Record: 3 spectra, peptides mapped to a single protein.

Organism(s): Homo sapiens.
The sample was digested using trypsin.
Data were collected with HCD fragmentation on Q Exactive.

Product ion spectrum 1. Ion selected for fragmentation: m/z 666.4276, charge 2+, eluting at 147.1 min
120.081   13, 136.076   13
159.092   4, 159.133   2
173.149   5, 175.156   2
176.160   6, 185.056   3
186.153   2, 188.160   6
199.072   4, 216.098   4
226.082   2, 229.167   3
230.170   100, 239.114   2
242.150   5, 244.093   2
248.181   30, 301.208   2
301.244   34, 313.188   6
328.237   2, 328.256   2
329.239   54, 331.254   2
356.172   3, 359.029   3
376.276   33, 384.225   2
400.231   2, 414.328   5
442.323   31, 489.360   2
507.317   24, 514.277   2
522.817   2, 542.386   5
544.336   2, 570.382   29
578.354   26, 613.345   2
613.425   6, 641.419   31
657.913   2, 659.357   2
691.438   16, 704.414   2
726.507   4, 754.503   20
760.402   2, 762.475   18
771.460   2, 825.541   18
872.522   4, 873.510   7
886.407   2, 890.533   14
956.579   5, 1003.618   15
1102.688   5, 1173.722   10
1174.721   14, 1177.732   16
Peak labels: 376.276 y1, 507.317 y2, 578.354 y3, 691.438 y4, 762.475 y5, 890.533 y6, 1003.618 y7, 329.239 b1, 442.323 b2, 570.382 b3, 641.419 b4, 754.503 b5, 825.541 b6, 956.579 b7, 873.510 y6-NH3, 301.244 a1, 414.328 a2, 542.386 a3, 613.425 a4, 726.507 a5, 657.913 parent-NH3++, 242.150 internal IQ, 313.188 internal IQA, 384.225 internal QALA, 230.170 intact tag
Proposed peptides:
1. [+229.1629]-VIQALAMK[+229.1629] (very high, 99%)

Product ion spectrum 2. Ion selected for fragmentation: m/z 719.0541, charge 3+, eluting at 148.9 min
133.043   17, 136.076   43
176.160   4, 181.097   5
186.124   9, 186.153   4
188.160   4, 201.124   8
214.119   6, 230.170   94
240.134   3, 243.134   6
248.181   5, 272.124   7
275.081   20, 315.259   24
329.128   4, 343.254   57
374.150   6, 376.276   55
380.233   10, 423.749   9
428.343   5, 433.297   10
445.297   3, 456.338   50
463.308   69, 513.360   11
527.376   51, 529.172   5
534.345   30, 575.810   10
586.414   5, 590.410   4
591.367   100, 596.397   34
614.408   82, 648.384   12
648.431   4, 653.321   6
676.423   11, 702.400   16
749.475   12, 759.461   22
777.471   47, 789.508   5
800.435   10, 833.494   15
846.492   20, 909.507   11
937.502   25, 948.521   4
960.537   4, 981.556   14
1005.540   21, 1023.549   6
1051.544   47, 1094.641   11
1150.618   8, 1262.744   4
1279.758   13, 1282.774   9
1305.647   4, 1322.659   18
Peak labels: 376.276 y1, 463.308 y2, 534.345 y3, 591.367 y4, 833.494 y6, 948.521 y7, 1005.540 y8, 343.254 b1, 456.338 b2, 527.376 b3, 614.408 b4, 777.471 b5, 937.502 b6, 1051.544 b7, 1150.618 b8, 1322.659 b10, 445.297 y2-H2O, 702.400 y5-H2O, 596.397 b4-H2O, 759.461 b5-H2O, 1305.647 b10-NH3, 315.259 a1, 428.343 a2, 586.414 a4, 749.475 a5, 909.507 a6, 1023.549 a7, 186.124 internal NV-CO, 214.119 internal NV, 243.134 internal IE, 272.124 internal VGD, 275.081 internal C[+57.0215]N, 374.150 internal C[+57.0215]NV, 133.043 imm. C(cam), 136.076 imm. Y, 230.170 intact tag
Proposed peptides:
1. [+229.1629]-LIASYC[+57.0215]NVGDIEGASK[+229.1629] (very high, 99%)

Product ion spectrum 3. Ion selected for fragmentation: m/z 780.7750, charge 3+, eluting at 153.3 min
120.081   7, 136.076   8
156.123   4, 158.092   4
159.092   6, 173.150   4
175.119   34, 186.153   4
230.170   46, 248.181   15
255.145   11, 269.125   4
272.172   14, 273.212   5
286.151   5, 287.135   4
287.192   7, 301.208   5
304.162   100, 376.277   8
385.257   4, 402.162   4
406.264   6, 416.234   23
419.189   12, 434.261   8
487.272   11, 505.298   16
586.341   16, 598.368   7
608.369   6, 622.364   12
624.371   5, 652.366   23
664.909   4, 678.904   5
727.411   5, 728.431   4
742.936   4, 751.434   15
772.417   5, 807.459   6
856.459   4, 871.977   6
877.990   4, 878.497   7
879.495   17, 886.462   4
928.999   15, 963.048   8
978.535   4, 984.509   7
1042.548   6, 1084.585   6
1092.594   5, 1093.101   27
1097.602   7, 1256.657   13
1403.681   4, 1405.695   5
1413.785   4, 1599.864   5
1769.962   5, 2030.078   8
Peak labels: 175.119 y1, 272.172 y2, 385.257 y3, 598.368 y5, 727.411 y6, 856.459 y7, 984.509 y8, 1097.602 y9, 877.990 y12++, 963.048 y14++, 301.208 b1, 416.234 b2, 487.272 b3, 586.341 b4, 772.417 b5, 886.462 b6, 622.364 b7++, 678.904 b8++, 742.936 b9++, 807.459 b10++, 871.977 b11++, 928.999 b12++, 978.535 b13++, 158.092 y1-NH3, 255.145 y2-NH3, 273.212 a1, 159.092 imm. W, 230.170 intact tag, 878.497 y12++ isotope
Proposed peptides:
1. [+229.1629]-ADAVWNK[+229.1629]IQEENVIPR (very high, 99%)

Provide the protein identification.
Leucine-rich PPR motif-containing protein, mitochondrial (LRPPRC, P42704).

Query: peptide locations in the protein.
LIASYCNVGDIEGASK (203-218), ADAVWNKIQEENVIPR (974-989), VIQALAMK (1145-1152).

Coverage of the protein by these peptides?
The sequence coverage is 40 of 1394 residues, equal to 3%.